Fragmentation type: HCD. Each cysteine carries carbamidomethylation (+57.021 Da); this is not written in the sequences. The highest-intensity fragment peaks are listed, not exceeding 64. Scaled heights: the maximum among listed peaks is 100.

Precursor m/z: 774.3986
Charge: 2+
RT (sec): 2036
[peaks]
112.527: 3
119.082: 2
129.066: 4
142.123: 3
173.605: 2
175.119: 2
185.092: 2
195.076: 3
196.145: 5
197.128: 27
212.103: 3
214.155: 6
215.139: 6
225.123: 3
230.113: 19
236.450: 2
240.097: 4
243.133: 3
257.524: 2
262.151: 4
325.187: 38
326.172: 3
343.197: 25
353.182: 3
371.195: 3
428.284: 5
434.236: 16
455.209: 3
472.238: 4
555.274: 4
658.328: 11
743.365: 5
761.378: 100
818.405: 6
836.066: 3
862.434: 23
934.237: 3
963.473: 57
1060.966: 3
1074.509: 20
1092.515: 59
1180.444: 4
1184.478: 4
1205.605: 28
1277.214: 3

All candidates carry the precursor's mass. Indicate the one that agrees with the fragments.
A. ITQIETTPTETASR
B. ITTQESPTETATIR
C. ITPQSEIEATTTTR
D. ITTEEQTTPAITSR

Select A (ITQIETTPTETASR). How many b and y ions match? 10 for A, 2 for B, 2 for C and 3 for D.

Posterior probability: 99%
Ions assigned: 175.12: y1 | 197.13: b2-H2O | 212.10: internal-TQ-H2O | 215.14: b2 | 225.12: internal-IE-H2O | 230.11: internal-TQ | 243.13: internal-IE | 262.15: y2 | 325.19: b3-H2O | 326.17: b3-NH3 | 343.20: b3 | 353.18: internal-QIE-H2O | 371.20: internal-QIE | 434.24: y4 | 472.24: internal-TQIE | 658.33: y12-H2O++ | 743.37: y7-H2O | 761.38: y7 | 862.43: y8 | 963.47: y9 | 1074.51: y10-H2O | 1092.52: y10 | 1205.61: y11